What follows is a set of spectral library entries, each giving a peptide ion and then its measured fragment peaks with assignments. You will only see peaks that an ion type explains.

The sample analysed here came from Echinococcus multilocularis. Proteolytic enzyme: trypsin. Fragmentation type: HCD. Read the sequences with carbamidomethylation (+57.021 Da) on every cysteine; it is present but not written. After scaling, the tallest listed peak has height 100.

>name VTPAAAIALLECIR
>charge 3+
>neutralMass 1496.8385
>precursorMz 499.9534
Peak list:
133.0429;5 immonium C(cam)
141.1023;19 internal PA-28
157.1337;12 internal AI-28
158.0932;7 y1-17
169.0971;34 internal PA
173.1286;54 a2
175.1191;38 y1
185.1281;8 internal AI
199.1809;11 internal LL-28
201.1235;41 b2
215.1397;11 internal LE-28
227.1749;5 internal LL
240.1343;53 internal PAA
243.1342;10 internal LE
256.1659;7 internal AAI
271.1760;7 y2-17
272.0695;6 internal EC-18
288.2027;11 y2
290.0793;5 internal EC
311.1712;65 internal PAAA
327.2035;7 internal AAAI
403.1646;6 internal LEC
424.2548;27 internal PAAAI
431.2073;7 y3-17
448.2339;44 y3
493.2769;8 b6-18
495.2926;46 internal PAAAIA
511.2867;17 b6
559.2660;9 y4-18
560.2548;6 y4-17
577.2762;100 y4
624.3754;8 b7
677.3978;4 b8-18
690.3606;91 y5
695.4061;5 b8
803.4443;31 y6
874.4818;40 y7
987.5651;14 y8
1058.6084;10 y9
1129.6375;11 y10
1200.6722;5 y11
Confidence in the match: 0.99

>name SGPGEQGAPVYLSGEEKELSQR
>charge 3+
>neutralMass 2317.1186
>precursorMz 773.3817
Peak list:
169.1336;31 internal PV-28
175.1192;17 y1
186.0873;11 internal QG
197.1281;23 internal PV
224.1027;14 b3-18
226.1189;13 internal GAP
257.1250;11 internal QGA
281.1248;13 b4-18
284.1242;60 internal PGE
299.1348;13 b4
341.1467;11 internal GPGE
360.1920;26 internal PVY
390.2085;20 y3
410.1655;25 b5-18
412.1816;26 internal PGEQ
428.1779;16 b5
503.2944;28 y4
540.2423;14 internal PGEQGA
581.7890;24 y10^2
632.3361;29 y5
638.3276;16 y11^2
719.8610;37 y12^2
725.3613;36 y20^3
760.4274;24 y6
817.9241;97 y14^2
853.4382;11 y15^2
881.9489;47 y16^2
889.4717;26 y7
899.4177;12 b18-18^2
936.9795;17 y17-18^2
937.4664;38 y17-17^2
1018.5082;14 y8
1039.0103;14 y19^2
1075.5286;51 y9
1162.5697;100 y10
1275.6522;44 y11
1438.7130;35 y12
1634.8170;17 y14
Confidence in the match: 0.99

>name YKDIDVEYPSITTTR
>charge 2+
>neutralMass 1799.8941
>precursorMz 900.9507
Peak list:
136.0758;40 immonium Y
175.1192;21 y1
201.1232;8 internal SI
229.1174;8 internal DI
244.1304;10 internal KD
275.1384;13 b2-17
276.1667;6 y2
292.1655;42 b2
298.1758;6 internal PSI
344.1449;15 internal DID
357.2123;8 internal KDI
389.1818;12 b3-18
407.1920;54 b3
443.2123;6 internal DIDV
461.2370;5 y4-17
472.2377;7 internal KDID
478.2620;13 y4
492.2820;11 a4
520.2783;15 b4
635.3043;16 b5
678.3730;6 y6
706.3717;5 a6
734.3690;8 b6
758.4019;6 y7-17
775.4305;100 y7
819.4187;6 y14^2
938.4934;74 y8
1067.5378;79 y9
1166.6039;52 y10
1264.5935;6 y11-17
1281.6305;65 y11
1394.7150;22 y12
1509.7424;46 y13
Confidence in the match: 0.99

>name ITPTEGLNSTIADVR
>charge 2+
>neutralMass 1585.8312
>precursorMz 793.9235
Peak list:
171.1127;23 internal GL
175.1190;17 y1
181.0969;15 internal TP-18
187.0713;4 internal EG
187.1441;19 a2
199.1077;26 internal TP
215.1393;11 b2
231.0978;3 internal TE
257.1599;2 y2-17
274.1871;100 y2
282.1450;2 internal TPT-18
288.1164;5 internal TEG
300.1554;3 internal TPT
310.1393;16 internal PTE-18
328.1500;11 internal PTE
385.1708;12 internal PTEG
389.2133;6 y3
460.2525;10 y4
498.2599;5 internal PTEGL
573.3356;7 y5
612.2968;4 internal PTEGLN
674.3859;9 y6
677.8535;5 y13-18^2
686.8573;28 y13^2
737.3817;4 y14^2
761.4151;22 y7
858.4305;4 y8-17
875.4587;41 y8
988.5435;10 y9
1028.5393;3 y10-17
1045.5638;38 y10
1156.6036;3 y11-18
1157.5840;3 y11-17
1174.6055;28 y11
1275.6520;15 y12
1372.7056;19 y13
Confidence in the match: 0.99

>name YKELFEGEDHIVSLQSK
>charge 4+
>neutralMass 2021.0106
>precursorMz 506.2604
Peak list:
147.1125;58 y1
216.1344;29 y2-18
234.1446;95 y2
292.1657;21 b2
344.1924;28 y3-18
345.1760;37 y3-17
362.2024;25 y3
366.1750;13 internal DHI
421.2079;32 b3
439.1581;32 internal GEDH
456.2689;21 y8^2
475.2868;21 y4
534.2891;39 b4
562.3210;69 y5
606.8139;63 y11^2
661.3882;100 y6
662.3276;30 y12-18^2
774.4650;42 y7
Confidence in the match: 0.99

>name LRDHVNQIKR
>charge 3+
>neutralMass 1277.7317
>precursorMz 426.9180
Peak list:
101.0715;10 immonium Q
110.0716;19 immonium H
112.0871;5 immonium R-17
158.0921;6 y1-17
175.1190;49 y1
243.1090;8 internal NQ
253.1669;7 b2-17
261.6425;31 b4^2
264.1706;5 y4-17^2
270.1919;4 b2
286.1881;5 y2-17
303.2131;16 y2
311.1752;9 b5^2
329.7042;6 y5^2
368.1973;14 b6^2
379.2367;4 y6^2
385.2195;20 b3
416.2988;15 y3
420.9143;4 precursor-18^3
421.2408;21 precursor-17^3
432.2273;6 b7^2
494.2825;16 a4
504.2674;6 b4-18
505.2574;7 b4-17
522.2786;100 b4
527.3333;7 y4-17
544.3584;23 y4
593.3492;9 a5
621.3479;9 b5
641.3742;23 y5-17
658.3992;48 y5
735.3861;7 b6
757.4749;4 y6
Confidence in the match: 0.99